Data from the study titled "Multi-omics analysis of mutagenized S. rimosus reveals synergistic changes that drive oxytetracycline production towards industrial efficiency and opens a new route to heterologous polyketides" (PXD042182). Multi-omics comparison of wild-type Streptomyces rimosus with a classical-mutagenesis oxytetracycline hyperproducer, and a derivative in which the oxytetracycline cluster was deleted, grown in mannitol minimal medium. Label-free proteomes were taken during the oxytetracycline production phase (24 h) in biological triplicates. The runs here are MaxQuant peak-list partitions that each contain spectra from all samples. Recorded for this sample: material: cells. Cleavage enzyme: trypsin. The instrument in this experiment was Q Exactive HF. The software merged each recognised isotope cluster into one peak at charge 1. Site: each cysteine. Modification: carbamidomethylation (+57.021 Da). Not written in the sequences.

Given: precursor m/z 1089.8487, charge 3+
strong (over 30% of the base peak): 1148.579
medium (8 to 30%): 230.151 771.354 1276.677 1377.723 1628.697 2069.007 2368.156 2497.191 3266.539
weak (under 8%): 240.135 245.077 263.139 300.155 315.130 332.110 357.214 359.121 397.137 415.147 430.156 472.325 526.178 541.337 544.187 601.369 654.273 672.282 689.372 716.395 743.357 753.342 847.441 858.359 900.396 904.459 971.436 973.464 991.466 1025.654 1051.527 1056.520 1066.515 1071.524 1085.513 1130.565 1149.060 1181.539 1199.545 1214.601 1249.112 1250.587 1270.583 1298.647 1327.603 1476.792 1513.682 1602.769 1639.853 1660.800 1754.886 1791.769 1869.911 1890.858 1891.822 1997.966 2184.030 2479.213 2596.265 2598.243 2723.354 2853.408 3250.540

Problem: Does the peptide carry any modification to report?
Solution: Yes. On the peptide: cyclisation to pyroglutamate on the N-terminus.

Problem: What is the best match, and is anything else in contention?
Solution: [Gln->pyro-Glu]-QTSDEKVEALDAGADDYVTKPFGMDELLAR
Posterior probability: 0.99

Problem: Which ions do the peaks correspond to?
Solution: y4 472.325, y5 601.369, y6 716.395, y7 847.441, y8 904.459, y9 1051.527, y10 1148.579, y11 1276.677, y12 1377.723, y12(2+) 689.372, y13 1476.792, y14 1639.853, y15 1754.886, y16 1869.911, y18 1997.966, y19 2069.007, y20 2184.030, y21(2+) 1149.060, y22 2368.156, y23 2497.191, y23(2+) 1249.112, y24 2596.265, y24(2+) 1298.647, y26 2853.408, b4 415.147, b5 544.187, b6 672.282, b7 771.354, b8 900.396, b9 971.436, b11 1199.545, b12 1270.583, b13 1327.603, b15 1513.682, b16 1628.697, b17 1791.769, y10-H2O 1130.565, b4-H2O 397.137, b5-H2O 526.178, b6-H2O 654.273, b7-H2O 753.342, b10-H2O 1066.515, b11-H2O 1181.539, a7 743.357, int. TK 230.151, int. DE 245.077, int. YV 263.139, int. VEA 300.155, int. DAGA 315.130, int. SDE 332.110, int. EKV 357.214, int. GADD 359.121